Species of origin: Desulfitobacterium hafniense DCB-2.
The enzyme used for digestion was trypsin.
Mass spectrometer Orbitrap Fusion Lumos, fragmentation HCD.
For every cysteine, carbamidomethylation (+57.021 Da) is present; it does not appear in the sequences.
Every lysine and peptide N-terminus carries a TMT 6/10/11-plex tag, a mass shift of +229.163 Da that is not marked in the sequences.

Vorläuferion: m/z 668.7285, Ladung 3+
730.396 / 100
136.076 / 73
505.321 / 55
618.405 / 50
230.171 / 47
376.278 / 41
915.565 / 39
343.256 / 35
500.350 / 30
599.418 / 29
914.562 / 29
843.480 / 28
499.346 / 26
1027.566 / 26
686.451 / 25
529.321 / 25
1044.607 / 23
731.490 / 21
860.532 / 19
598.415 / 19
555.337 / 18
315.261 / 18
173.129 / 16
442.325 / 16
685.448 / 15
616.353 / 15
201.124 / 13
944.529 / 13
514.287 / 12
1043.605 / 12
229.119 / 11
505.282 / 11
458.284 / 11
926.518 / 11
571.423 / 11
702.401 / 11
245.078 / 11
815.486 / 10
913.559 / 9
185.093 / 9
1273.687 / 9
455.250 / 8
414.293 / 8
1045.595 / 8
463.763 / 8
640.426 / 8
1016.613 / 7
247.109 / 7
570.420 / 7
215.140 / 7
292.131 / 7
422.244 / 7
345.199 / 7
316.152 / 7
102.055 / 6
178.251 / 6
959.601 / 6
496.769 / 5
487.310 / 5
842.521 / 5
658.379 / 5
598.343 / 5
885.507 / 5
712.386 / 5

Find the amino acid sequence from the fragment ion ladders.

A precursor at m/z 668.7285 with charge 3+ means a neutral mass of 2003.164 Da.

The y ions, taken from the C-terminus, build up from water plus a proton (19.018):
y1 376.278: +357.260 = K(+229.16)
y2 505.321: +129.043 = E
y3 618.405: +113.084 = L/I
y4 731.490: +113.085 = L/I
y5 860.532: +129.042 = E
y6 959.601: +99.069 = V
Going from the last y ion to the whole peptide (MH+): 1044.57 = a gap, not read here

b series, read from the N-terminus, beginning at a proton (1.007):
b1 343.256: +342.249 = L/I with the terminal +229.16
b2 414.293: +71.037 = A
b3 529.321: +115.028 = D
b4 616.353: +87.032 = S
b5 730.396: +114.043 = N
b6 843.480: +113.084 = L/I
b7 944.529: +101.049 = T
b 1273.687: +329.158 = a gap, not read here

b 944.529 plus y 959.601 differs from the neutral mass plus two protons by 101.05 = T

LADSNLTTVEILEK is the matched peptide, and its calculated mass is 2003.156 Da. The mass differences alone cannot distinguish L from I.

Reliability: 0.99
Peak annotations: 730.40 (b5) | 505.32 (y2) | 618.41 (y3) | 230.17 (intact tag) | 376.28 (y1) | 343.26 (b1) | 843.48 (b6) | 1027.57 (b8-18) | 529.32 (b3) | 731.49 (y4) | 860.53 (y5) | 315.26 (a1) | 173.13 (int TV-28) | 616.35 (b4) | 201.12 (int TV) | 944.53 (b7) | 229.12 (int VE) | 926.52 (b7-18) | 702.40 (a5) | 815.49 (a6) | 1273.69 (b10) | 414.29 (b2) | 215.14 (int LT) | 102.06 (immonium E) | 959.60 (y6) | 487.31 (y2-18) | 842.52 (y5-18) | 598.34 (b4-18) | 712.39 (b5-18)